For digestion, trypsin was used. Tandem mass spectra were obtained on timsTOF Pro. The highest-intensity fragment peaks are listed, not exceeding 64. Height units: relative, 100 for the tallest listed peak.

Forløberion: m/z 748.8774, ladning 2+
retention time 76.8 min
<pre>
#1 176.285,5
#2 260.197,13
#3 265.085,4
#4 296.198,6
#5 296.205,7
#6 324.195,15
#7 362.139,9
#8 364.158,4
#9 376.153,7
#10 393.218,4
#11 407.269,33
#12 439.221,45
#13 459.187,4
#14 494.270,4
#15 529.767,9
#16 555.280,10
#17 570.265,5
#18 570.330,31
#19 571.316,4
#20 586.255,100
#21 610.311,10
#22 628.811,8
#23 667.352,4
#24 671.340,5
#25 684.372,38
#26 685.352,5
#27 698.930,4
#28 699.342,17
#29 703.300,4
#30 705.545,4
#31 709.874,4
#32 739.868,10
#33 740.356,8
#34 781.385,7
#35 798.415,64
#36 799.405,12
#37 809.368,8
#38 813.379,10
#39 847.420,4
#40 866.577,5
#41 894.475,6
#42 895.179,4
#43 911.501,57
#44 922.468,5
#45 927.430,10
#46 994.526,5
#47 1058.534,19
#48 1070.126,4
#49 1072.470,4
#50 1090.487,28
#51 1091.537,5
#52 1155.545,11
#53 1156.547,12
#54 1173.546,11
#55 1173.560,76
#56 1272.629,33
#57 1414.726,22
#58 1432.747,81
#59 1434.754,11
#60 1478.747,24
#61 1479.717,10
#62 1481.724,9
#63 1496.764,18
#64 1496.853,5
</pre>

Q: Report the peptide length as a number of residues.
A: 12 residues.

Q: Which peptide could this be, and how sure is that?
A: {"[-17.0265]-QLVDM[+15.9949]LNNYFIK": "99%"}

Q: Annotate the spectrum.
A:
mz,ion
260.197,y(2)
296.198,a(3)
324.195,b(3)
362.139,internal VDM[+15.9949]
376.153,internal DM[+15.9949]L
407.269,y(3)
439.221,b(4)
529.767,y(8)^2
570.330,y(4)
586.255,b(5)
667.352,y(5)-NH3
671.340,a(6)
684.372,y(5)
699.342,b(6)
739.868,precursor-H2O^2
740.356,precursor-NH3^2
781.385,y(6)-NH3
798.415,y(6)
813.379,b(7)
894.475,y(7)-NH3
911.501,y(7)
927.430,b(8)
1058.534,y(8)
1072.470,b(9)-H2O
1090.487,b(9)
1155.545,y(9)-H2O
1156.547,y(9)-NH3
1173.560,y(9)
1272.629,y(10)

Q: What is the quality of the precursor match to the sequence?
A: m/z (calc) = 748.8763; error = +1.4 ppm.